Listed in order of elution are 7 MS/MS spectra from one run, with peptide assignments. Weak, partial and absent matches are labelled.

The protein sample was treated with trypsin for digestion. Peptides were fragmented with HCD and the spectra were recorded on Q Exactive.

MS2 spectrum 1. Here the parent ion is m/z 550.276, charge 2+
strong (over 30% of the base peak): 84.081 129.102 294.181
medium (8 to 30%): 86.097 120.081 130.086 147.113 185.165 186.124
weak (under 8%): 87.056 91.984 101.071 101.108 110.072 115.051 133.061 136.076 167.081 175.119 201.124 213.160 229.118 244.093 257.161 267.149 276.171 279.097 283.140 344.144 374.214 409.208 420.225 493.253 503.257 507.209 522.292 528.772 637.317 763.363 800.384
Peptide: [Carbamyl]-AGKYDLDFK
Estimated confidence: 0.90
Also possible: -
Labelled peaks:
m/z 84.081: immonium K-NH3
m/z 86.097: immonium L/I
m/z 87.056: a1
m/z 101.108: immonium K
m/z 115.051: b1
m/z 120.081: immonium F
m/z 129.102: y1-H2O
m/z 130.086: y1-NH3
m/z 136.076: immonium Y
m/z 147.113: y1
m/z 186.124: GK internal
m/z 201.124: DL-CO internal
m/z 229.118: DL internal
m/z 276.171: y2-H2O
m/z 279.097: YD internal
m/z 283.140: b3-NH3
m/z 294.181: y2
m/z 344.144: DLD internal
m/z 409.208: y3
m/z 493.253: y8 2+
m/z 507.209: YDLD internal
m/z 522.292: y4
m/z 637.317: y5
m/z 800.384: y6

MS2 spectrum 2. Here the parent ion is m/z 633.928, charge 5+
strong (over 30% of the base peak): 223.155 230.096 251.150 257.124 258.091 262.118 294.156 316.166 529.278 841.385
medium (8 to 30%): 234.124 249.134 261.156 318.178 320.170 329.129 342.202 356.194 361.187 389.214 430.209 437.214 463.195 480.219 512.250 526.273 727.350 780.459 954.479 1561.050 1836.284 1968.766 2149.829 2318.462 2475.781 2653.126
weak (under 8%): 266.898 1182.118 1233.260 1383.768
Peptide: no peptide assigned

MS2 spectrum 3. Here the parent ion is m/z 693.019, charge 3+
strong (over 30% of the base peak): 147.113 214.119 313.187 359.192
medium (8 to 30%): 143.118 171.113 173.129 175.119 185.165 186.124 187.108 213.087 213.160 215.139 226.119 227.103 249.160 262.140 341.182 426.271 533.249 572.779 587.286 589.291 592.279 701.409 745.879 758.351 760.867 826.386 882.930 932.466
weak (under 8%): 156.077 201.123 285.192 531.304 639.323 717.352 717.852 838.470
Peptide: [Carbamyl]-AVVLMSHLGRPDGNPMPDK
Estimated confidence: 0.90
Also possible: -
Labelled peaks:
m/z 143.118: LG-CO internal
m/z 147.113: y1
m/z 171.113: LG internal
m/z 185.165: VL-CO internal
m/z 186.124: a2
m/z 213.087: PD internal
m/z 213.160: VL internal
m/z 214.119: b2
m/z 262.140: y2
m/z 285.192: a3
m/z 313.187: b3
m/z 341.182: y3-H2O
m/z 359.192: y3
m/z 426.271: b4
m/z 587.286: y5
m/z 592.279: y11 2+
m/z 717.352: y13 2+
m/z 717.852: y13 2+ M+1
m/z 745.879: b14 2+
m/z 758.351: y7
m/z 760.867: y14 2+
m/z 826.386: y15 2+
m/z 882.930: y16 2+
m/z 932.466: y17 2+

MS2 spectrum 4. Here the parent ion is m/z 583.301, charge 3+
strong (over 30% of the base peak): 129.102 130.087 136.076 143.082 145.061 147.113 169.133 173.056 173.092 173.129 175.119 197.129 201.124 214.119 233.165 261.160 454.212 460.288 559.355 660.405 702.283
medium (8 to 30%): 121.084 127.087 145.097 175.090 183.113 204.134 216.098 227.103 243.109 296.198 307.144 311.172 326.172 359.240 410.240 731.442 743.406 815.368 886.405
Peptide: [Carbamyl]-YTHQEIAMATVTALR
Estimated confidence: 0.70
Also possible: -
Labelled peaks:
m/z 136.076: immonium Y
m/z 175.119: y1
m/z 359.240: y3
m/z 460.288: y4
m/z 559.355: y5
m/z 660.405: y6
m/z 702.283: b5
m/z 731.442: y7
m/z 815.368: b6
m/z 886.405: b7

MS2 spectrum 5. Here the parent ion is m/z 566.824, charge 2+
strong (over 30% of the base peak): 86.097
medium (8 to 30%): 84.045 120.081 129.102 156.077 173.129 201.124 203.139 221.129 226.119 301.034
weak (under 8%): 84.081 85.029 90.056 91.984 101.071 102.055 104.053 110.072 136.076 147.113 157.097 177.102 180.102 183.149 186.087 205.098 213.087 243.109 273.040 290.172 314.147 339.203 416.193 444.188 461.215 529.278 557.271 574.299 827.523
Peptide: FGANAILGVSLA
Estimated confidence: 0.90
Also possible: -
Labelled peaks:
m/z 86.097: immonium L/I
m/z 90.056: y1
m/z 120.081: immonium F
m/z 129.102: GV-CO internal
m/z 157.097: GV internal
m/z 173.129: SL-CO internal
m/z 177.102: a2
m/z 186.087: AN internal
m/z 201.124: SL internal
m/z 203.139: y2
m/z 205.098: b2
m/z 243.109: GAN internal
m/z 290.172: y3
m/z 314.147: GANA internal
m/z 444.188: b5-NH3
m/z 461.215: b5
m/z 557.271: b6-NH3
m/z 574.299: b6

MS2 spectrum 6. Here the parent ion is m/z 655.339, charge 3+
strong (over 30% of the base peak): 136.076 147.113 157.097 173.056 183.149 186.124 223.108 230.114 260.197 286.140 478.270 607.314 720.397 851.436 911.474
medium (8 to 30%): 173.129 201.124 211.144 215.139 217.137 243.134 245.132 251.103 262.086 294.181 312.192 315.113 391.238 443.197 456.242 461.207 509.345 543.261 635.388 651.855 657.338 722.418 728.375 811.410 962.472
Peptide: [Carbamyl]-IGKPITC[Carbamidomethyl]ATQMLESMIK
Estimated confidence: 0.75
Also possible: -
Labelled peaks:
m/z 147.113: y1
m/z 157.097: b1
m/z 186.124: a2
m/z 260.197: y2
m/z 294.181: PIT-H2O internal
m/z 312.192: PIT internal
m/z 391.238: y3
m/z 461.207: MLES internal
m/z 478.270: y4
m/z 543.261: PITC[Carbamidomethyl]A internal
m/z 607.314: y5
m/z 635.388: b6-H2O
m/z 720.397: y6
m/z 851.436: y7
m/z 962.472: y8-NH3

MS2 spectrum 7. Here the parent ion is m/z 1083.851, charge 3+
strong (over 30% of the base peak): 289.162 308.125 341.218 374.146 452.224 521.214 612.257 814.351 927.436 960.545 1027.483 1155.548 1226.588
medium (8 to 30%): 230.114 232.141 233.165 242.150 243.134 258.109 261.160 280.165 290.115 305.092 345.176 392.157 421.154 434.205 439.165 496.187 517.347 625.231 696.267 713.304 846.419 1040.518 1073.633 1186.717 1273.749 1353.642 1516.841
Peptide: IFC[Carbamidomethyl]TAGPVSPVTFLESC[Carbamidomethyl]GVADLITTC[Carbamidomethyl]YGGR picked at isotope +1
Estimated confidence: 0.90
Also possible: -
Labelled peaks:
m/z 230.114: TAG internal
m/z 232.141: y2
m/z 233.165: a2
m/z 243.134: LE internal
m/z 261.160: b2
m/z 289.162: y3
m/z 305.092: SC[Carbamidomethyl]G internal
m/z 452.224: y4
m/z 612.257: y5
m/z 713.304: y6
m/z 814.351: y7
m/z 846.419: b8
m/z 927.436: y8
m/z 1040.518: y9
m/z 1155.548: y10
m/z 1226.588: y11